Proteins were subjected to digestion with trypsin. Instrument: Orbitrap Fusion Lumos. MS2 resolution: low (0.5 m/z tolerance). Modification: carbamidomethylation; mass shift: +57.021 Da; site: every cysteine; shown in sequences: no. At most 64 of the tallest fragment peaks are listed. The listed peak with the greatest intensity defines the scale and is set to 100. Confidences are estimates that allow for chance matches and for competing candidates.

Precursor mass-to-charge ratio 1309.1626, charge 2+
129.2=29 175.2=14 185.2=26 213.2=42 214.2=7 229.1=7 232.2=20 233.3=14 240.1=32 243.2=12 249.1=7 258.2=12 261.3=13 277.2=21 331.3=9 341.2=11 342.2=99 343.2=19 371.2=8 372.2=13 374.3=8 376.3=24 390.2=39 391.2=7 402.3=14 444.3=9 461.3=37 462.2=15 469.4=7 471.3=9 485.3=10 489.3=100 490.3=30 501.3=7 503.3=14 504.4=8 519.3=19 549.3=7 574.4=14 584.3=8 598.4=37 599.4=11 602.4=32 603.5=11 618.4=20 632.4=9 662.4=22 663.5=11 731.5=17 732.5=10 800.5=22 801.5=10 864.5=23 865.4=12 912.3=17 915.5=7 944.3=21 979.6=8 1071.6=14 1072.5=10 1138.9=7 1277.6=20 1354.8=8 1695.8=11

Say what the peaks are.
y1 175.2, y2 232.2, y3 331.3, y4 402.3, y5 549.3, y6 662.4, y8 864.5, y9 979.6, y17^2 944.3, y20^2 1138.9, b2 213.2, b3 342.2, b4 489.3, b5 602.4, b6 731.5, b9 1071.6, b4-H2O 471.3, b5-H2O 584.3, a2 185.2, a4 461.3, a5 574.4, b4+i 490.3, b5+i 603.5, y6+i 663.5, b6+i 732.5, y8+i 865.4, b9+i 1072.5

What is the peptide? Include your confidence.
IVEFIEKPDQPQTLDSDLM[Oxidation]AVGR
Assignment confidence: probable, 90%

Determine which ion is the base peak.
You are looking at b4 at m/z 489.3, which corresponds to the first 4 residues (IVEF), charge 1+.

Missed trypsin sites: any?
No missed sites.